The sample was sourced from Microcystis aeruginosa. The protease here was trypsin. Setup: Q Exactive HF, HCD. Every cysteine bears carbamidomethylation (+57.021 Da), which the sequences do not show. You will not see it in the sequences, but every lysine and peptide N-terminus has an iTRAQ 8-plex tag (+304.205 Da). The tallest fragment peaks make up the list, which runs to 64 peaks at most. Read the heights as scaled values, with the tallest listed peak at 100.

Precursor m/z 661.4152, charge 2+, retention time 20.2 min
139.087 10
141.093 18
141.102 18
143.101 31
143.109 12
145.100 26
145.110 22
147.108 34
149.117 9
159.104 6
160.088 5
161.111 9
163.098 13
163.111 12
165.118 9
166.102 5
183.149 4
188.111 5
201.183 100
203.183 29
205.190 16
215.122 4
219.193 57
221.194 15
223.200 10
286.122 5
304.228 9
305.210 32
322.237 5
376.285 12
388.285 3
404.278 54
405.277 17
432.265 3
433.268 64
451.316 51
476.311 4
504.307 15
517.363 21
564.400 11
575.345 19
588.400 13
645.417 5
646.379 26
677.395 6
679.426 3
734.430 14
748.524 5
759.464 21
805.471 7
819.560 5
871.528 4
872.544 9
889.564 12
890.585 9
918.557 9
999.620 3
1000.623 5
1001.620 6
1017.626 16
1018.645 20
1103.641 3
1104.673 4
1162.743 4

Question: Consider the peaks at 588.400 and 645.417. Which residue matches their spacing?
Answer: Between the peaks lies a gap of 57.017, matching glycine (G), for which the residue mass is 57.021.

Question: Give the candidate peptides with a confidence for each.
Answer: {"VLAGPEK": "fairly high, 95%"}

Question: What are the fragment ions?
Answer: y1 (451.316), y4 (734.430), y5 (805.471), y6 (918.557), b1 (404.278), b2 (517.363), b3 (588.400), b4 (645.417), b6 (871.528), a1 (376.285), intact tag (305.210)